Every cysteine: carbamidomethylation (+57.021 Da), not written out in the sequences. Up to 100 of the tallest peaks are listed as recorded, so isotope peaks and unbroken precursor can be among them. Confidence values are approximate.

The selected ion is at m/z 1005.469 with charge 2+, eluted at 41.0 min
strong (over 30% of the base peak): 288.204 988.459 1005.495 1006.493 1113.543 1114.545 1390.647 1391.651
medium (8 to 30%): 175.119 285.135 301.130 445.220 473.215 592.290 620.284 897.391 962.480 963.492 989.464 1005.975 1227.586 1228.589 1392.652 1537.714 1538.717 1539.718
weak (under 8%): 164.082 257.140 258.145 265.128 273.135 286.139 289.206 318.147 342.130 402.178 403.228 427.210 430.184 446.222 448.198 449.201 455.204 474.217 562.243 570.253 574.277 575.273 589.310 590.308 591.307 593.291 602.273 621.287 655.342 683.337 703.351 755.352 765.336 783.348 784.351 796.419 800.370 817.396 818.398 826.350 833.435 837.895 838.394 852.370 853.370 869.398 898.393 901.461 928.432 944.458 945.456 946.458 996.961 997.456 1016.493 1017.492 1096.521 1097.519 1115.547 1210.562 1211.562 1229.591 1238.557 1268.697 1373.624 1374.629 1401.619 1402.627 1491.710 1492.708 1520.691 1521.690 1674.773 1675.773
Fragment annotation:
y1 +R 175.12
y2 +L 288.20
y3 +D 403.23
y4 +W 589.31
y5 +N 703.35
y6 +N 817.40
y7 +Q 945.46
y8 +A 1016.49
y9 +P 1113.54
y10 +N 1227.59
y11 +Y 1390.65
y12 +F 1537.71
y13 +H 1674.77
y13^2 837.90
b4 473.22
b5 +F 620.28
b6 +Y 783.35
b7 +N 897.39
y6-17 800.37
y7-17 928.43
y9-17 1096.52
y10-17 1210.56
y11-17 1373.62
y12-17 1520.69
b3-18 318.15
b4-18 455.20
b5-18 602.27
b6-18 765.34
a4 445.22
a5 592.29
a6 755.35
a7 869.40
prec-17^2 996.96
int HF-28 257.14
int YH-28 273.14
int HF 285.14
int YH 301.13
int TYH 402.18
int YHF 448.20
int HFYN 562.24
int HF-28 13C 258.15
int HF 13C 286.14
y2 13C 289.21
a4 13C 446.22
int YHF 13C 449.20
b4 13C 474.22
a5 13C 593.29
b5 13C 621.29
b6 13C 784.35
y6 13C 818.40
y13^2 13C 838.39
b7 13C 898.39
y7 13C 946.46
prec-17^2 13C 997.46
y8 13C 1017.49
y9-17 13C 1097.52
y9 13C 1114.55
y9 13C2 1115.55
y10-17 13C 1211.56
y10 13C 1228.59
y10 13C2 1229.59
y11-17 13C 1374.63
y11 13C 1391.65
y11 13C2 1392.65
y12-17 13C 1521.69
y12 13C 1538.72
y12 13C2 1539.72
y13 13C 1675.77
Peptide candidates:
* ATYHFYNPAQNNWDLR (almost certain)
Modified residues: none | Calculated monoisotopic mass: 2008.9180 Da | Intensity explained: 63% | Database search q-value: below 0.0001 | Observed mass: 2008.923 Da

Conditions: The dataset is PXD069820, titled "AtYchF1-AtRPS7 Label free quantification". The biological material was derived from Arabidopsis thaliana. Total protein from 11-day-old whole seedlings, chloroform-methanol precipitation, urea lysis, DTT/iodoacetamide, overnight tryptic digestion, C18 desalting; label-free LC-MS/MS on an Orbitrap Fusion Lumos. Sample details: material: whole seedlings; time: 11 days old. enzyme=trypsin. Instrument and fragmentation method: Orbitrap Fusion Lumos, HCD.